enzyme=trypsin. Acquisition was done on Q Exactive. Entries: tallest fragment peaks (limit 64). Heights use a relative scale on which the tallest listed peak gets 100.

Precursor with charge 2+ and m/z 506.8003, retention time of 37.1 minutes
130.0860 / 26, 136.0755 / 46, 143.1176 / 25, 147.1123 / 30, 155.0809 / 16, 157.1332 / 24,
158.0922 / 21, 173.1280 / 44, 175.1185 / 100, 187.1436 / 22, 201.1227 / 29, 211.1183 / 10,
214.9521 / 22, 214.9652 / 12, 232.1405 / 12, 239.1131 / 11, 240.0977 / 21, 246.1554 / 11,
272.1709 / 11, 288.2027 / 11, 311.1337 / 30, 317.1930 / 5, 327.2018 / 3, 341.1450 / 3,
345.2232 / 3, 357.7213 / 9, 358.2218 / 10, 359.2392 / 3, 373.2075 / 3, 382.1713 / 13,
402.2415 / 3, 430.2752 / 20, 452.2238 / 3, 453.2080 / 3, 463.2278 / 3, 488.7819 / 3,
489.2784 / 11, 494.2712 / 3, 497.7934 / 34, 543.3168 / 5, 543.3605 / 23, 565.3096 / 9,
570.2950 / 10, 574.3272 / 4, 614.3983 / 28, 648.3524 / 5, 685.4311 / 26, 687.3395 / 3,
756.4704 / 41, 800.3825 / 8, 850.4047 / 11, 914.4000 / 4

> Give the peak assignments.
y(1) = 175.1185; y(2) = 246.1554; y(3) = 317.1930; y(4) = 430.2752; y(5) = 543.3605; y(6) = 614.3983; y(7) = 685.4311; y(8) = 756.4704; y(1)-17 = 158.0922; b(2)-18 = 239.1131; b(2)-17 = 240.0977; b(3)-17 = 311.1337; b(4)-17 = 382.1713; b(5)-18 = 452.2238; b(5)-17 = 453.2080; b(6)-18 = 565.3096; parent-18(2+) = 497.7934; int(AAAI) = 327.2018

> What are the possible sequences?
QQAAAIIAAR, probability 99%